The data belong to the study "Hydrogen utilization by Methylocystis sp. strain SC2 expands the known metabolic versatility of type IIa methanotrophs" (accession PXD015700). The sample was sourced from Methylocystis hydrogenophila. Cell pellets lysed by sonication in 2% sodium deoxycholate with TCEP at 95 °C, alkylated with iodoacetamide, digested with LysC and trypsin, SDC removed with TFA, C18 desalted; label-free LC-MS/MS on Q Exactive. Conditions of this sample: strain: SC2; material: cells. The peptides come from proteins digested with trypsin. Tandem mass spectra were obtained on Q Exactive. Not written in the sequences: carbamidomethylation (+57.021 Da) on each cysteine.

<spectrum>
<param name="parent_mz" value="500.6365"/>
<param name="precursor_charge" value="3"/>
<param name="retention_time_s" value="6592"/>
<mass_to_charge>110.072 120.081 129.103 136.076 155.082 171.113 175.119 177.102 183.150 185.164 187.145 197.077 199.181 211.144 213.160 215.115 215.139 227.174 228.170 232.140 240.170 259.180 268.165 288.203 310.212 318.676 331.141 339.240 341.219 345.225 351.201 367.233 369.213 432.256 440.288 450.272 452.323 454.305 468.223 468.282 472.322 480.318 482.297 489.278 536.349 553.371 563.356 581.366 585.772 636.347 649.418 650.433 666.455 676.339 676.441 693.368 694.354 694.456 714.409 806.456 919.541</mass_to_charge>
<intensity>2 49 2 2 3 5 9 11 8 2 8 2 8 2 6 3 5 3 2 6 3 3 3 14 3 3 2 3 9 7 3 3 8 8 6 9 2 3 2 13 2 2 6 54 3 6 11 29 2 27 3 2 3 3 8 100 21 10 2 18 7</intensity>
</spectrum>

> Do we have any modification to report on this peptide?
No, none to report.

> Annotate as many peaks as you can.
175.119,y1
232.140,y2
345.225,y3
432.256,y4
489.278,y5
636.347,y6
318.676,y6++
693.368,y7
806.456,y8
919.541,y9
215.139,b2
369.213,b4
482.297,b5
581.366,b6
694.456,b7
215.115,y2-NH3
676.339,y7-NH3
351.201,b4-H2O
563.356,b6-H2O
676.441,b7-H2O
187.145,a2
341.219,a4
454.305,a5
553.371,a6
666.455,a7
155.082,internal GP
171.113,internal IG
183.150,internal PI-CO
185.164,internal IV-CO
199.181,internal LI-CO
211.144,internal PI
213.160,internal IV
227.174,internal LI
268.165,internal GPI
310.212,internal PIV
367.233,internal GPIV
120.081,imm. F

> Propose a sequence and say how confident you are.
ITGPIVLIGFGSIGR [high]

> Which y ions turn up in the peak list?
y1, y2, y3, y4, y5, y6, y7, y8 and y9.

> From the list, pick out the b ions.
b2, b4, b5, b6 and b7.

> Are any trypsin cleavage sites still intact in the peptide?
No site was missed.